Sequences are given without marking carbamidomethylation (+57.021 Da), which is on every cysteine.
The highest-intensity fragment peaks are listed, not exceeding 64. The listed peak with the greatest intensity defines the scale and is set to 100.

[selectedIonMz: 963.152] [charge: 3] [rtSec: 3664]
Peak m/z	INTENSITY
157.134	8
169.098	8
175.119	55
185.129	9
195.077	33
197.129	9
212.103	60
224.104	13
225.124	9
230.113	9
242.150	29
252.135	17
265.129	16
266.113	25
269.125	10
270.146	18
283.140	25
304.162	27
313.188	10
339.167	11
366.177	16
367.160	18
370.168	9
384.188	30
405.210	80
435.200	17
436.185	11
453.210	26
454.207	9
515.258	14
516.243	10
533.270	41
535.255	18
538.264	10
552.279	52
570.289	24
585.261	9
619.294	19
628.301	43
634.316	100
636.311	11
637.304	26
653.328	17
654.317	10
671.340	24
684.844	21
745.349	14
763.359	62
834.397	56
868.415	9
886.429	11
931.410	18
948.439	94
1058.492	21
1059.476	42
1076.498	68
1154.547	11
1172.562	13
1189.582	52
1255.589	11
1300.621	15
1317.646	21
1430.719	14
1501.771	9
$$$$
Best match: NPATSVTSQGTQTLALQLQNAETQTER
Confidence in the match: firm, 99%
Lower-ranked matches: -
Modified residues: none | Share of listed intensity explained: 84% | Source protein: Activating molecule in BECN1-regulated autophagy protein 1 (AMBRA1, Q9C0C7) | Measured neutral mass: 2886.434 Da | Order not shown by the fragments: N1-P2, S5-V6, S8-Q9, G10-Q12, T13-L14
Peak identities:
int. LA-CO	157.13
int. PA	169.10
y1	175.12
int. LA	185.13
b2-NH3	195.08
b2	212.10
int. TQ	230.11
int. LQ	242.15
int. PAT-H2O	252.14
b3-H2O	265.13
b3-NH3	266.11
int. PAT	270.15
b3	283.14
y2	304.16
int. ALQ	313.19
b4-H2O	366.18
b4-NH3	367.16
b4	384.19
y3	405.21
b5-H2O	453.21
y4-H2O	515.26
y4-NH3	516.24
y4	533.27
b6-H2O	552.28
b6	570.29
y5	634.32
b7-H2O	653.33
b7-NH3	654.32
b7	671.34
y6-H2O	745.35
y6	763.36
y7	834.40
b9-H2O	868.42
b9	886.43
y8-NH3	931.41
y8	948.44
y9-H2O	1058.49
y9-NH3	1059.48
y9	1076.50
b12-H2O	1154.55
b12	1172.56
y10	1189.58
b13-H2O	1255.59
y11-NH3	1300.62
y11	1317.65
y12	1430.72
y13	1501.77

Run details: The sample under study is from Homo sapiens. Protease for the digest: trypsin. The peptide ions were fragmented by HCD.